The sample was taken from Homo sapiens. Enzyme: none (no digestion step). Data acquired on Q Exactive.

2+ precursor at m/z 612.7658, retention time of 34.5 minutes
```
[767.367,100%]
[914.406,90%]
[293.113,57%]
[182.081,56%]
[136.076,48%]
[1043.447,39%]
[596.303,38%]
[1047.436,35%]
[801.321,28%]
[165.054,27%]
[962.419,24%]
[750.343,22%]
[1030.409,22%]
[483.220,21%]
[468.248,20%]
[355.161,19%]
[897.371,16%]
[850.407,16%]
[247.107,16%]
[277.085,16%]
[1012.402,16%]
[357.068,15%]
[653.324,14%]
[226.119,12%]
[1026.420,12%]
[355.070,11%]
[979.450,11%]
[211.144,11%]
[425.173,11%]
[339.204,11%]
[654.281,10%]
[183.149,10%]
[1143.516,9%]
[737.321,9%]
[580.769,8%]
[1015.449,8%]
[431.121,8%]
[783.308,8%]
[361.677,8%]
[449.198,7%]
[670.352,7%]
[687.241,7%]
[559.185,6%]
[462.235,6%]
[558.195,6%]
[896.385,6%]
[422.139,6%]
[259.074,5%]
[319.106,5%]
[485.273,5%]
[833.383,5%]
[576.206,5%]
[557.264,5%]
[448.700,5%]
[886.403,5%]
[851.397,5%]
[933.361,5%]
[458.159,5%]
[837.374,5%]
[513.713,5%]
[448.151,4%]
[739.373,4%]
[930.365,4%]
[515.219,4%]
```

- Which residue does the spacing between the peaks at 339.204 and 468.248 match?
  The match is glutamate (E): gap 129.044, residue mass 129.043.

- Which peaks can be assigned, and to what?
  y1 182.081
y3 458.159
b2 211.144
b3 339.204
b4 468.248
b5 596.303
b6 653.324
b7 767.367
b8 914.406
b9 1043.447
y2-H2O 293.113
y9-CH4SO 1047.436
b7-NH3 750.343
b8-CH4SO 850.407
b8-H2O 896.385
b8-NH3 897.371
b9-CH4SO 979.450
b9-NH3 1026.420
a2 183.149
a7 739.373
a8 886.403
a9 1015.449
int PQ 226.119
int M(+15.99)E-H2O 259.074
int M(+15.99)E 277.085
int GNM(+15.99) 319.106
int PQE 355.161
int GNM(+15.99)E 448.151
int PQEQ 483.220
int PQEQGN 654.281
imm(Y) 136.076

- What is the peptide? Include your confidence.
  {"LPQEQGNM(+15.99)EY": "95%"}

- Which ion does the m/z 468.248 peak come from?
  Peak m/z 468.248 -> b4: the first 4 residues (LPQE), charge 1+.

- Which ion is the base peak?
  m/z 767.367 represents b7, namely the first 7 residues (LPQEQGN), charge 1+.

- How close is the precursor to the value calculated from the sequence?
  +3.4 ppm, based on a calculated m/z of 612.7637.

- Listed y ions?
  y1 and y3.